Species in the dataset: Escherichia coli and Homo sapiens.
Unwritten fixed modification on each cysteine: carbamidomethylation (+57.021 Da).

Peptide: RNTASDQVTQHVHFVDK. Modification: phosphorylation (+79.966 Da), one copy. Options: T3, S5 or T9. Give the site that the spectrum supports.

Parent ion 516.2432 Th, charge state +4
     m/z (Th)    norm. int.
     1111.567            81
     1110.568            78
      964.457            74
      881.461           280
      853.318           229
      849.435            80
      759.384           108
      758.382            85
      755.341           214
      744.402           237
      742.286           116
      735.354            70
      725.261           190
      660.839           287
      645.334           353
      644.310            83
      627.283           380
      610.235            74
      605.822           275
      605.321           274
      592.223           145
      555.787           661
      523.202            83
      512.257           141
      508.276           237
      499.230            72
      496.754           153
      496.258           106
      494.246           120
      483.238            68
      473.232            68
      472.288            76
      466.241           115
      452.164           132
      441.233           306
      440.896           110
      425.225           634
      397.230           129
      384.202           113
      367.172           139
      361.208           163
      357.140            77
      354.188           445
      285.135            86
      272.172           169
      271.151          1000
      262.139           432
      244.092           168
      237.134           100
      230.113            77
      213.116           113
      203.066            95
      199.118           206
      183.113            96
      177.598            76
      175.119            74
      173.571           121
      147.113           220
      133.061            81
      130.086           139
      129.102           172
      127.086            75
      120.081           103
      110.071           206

The modification is assigned to T3: RNT[+79.9663]ASDQVTQHVHFVDK. ion(s): b3+ at 452.164 and b4+ at 523.202 | fits: T3 | does not fit: S5. y9++ at 555.787, y10++ at 605.321 and b7+ at 853.318 can be matched with the modification on T3, but not with it on T9.

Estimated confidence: 99%
Fragment ions: [(147.113, "y1+"), (262.139, "y2+"), (361.208, "y3+"), (508.276, "y4+"), (645.334, "y5+"), (744.402, "y6+"), (881.461, "y7+"), (441.233, "y7++"), (1110.568, "y9+"), (555.787, "y9++"), (605.321, "y10++"), (271.151, "b2+"), (452.164, "b3+"), (523.202, "b4+"), (610.235, "b5+"), (725.261, "b6+"), (853.318, "b7+"), (129.102, "y1-H2O+"), (130.086, "y1-NH3+"), (496.258, "y8-H2O++"), (496.754, "y8-NH3++"), (660.839, "y11-NH3++"), (354.188, "b3-H3PO4+"), (177.598, "b3-H3PO4++"), (425.225, "b4-H3PO4+"), (213.116, "b4-H3PO4++"), (512.257, "b5-H3PO4+"), (592.223, "b5-H2O+"), (627.283, "b6-H3PO4+"), (755.341, "b7-H3PO4+"), (203.066, "int. SD"), (230.113, "int. TQ"), (237.134, "int. HV"), (244.092, "int. DQ"), (285.135, "int. HF"), (367.172, "int. TQH"), (384.202, "int. VHF"), (466.241, "int. VTQH"), (499.230, "int. HFVD"), (110.071, "imm(H)"), (120.081, "imm(F)"), (605.822, "y10++ 13C"), (1111.567, "y9+ 13C")]